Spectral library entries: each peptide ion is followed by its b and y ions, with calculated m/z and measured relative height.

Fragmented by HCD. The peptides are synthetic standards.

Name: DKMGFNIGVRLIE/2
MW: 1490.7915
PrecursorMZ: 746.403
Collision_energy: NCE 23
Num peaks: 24
148.060 5 y_1
244.129 24 b_2
261.145 4 y_2
374.229 1 y_3
375.170 15 b_3
432.191 5 b_4
530.330 15 y_4
559.792 5 b_10++
579.260 9 b_5
616.334 22 b_11++
624.842 4 y_11++
629.398 4 y_5
672.876 100 b_12++
686.420 35 y_6
688.890 39 y_12++
693.302 5 b_6
799.504 11 y_7
806.387 18 b_7
863.408 3 b_8
913.547 20 y_8
962.476 9 b_9
1060.615 6 y_9
1117.636 29 y_10
1248.677 25 y_11

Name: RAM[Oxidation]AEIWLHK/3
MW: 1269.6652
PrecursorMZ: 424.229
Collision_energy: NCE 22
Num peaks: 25
147.113 16 y_1
188.094 15 b_3++
199.132 5 y_3++
223.613 5 b_4++
228.146 4 b_2
284.172 26 y_2
288.134 32 b_5++
292.171 24 y_4++
344.676 2 b_6++
348.713 36 y_5++
375.181 24 b_3
397.256 33 y_3
413.235 3 y_6++
437.716 4 b_7++
446.218 54 b_4
448.753 2 y_7++
562.787 12 b_9++
575.261 100 b_5
583.335 96 y_4
688.345 35 b_6
696.419 47 y_5
825.462 5 y_6
874.424 4 b_7
896.499 2 y_7
987.508 5 b_8

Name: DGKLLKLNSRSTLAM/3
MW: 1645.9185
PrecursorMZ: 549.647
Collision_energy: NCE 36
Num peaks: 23
150.058 100 y_1
173.056 1 b_2
221.095 20 y_2
301.151 5 b_3
384.753 1 b_7++
414.235 11 b_4
441.774 1 b_8++
485.290 2 b_9++
522.259 1 y_5
527.319 8 b_5
560.811 2 y_10++
563.341 1 b_10++
606.857 1 b_11++
617.353 1 y_11++
655.414 2 b_6
657.380 12 b_12++
673.895 3 y_12++
713.922 18 b_13++
737.942 1 y_13++
749.441 16 b_14++
765.392 2 y_7
879.435 4 y_8
992.519 2 y_9

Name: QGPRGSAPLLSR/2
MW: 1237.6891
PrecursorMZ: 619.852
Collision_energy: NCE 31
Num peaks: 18
175.119 100 y_1
262.151 23 y_2
375.235 9 y_3
376.196 18 b_8++
432.738 21 b_9++
439.241 8 b_4
527.312 15 y_10++
532.796 7 b_11++
555.823 13 y_11++
583.295 8 b_6
585.372 44 y_5
654.332 42 b_7
656.409 21 y_6
743.441 18 y_7
800.462 65 y_8
864.469 65 b_9
977.553 29 b_10
1064.585 42 b_11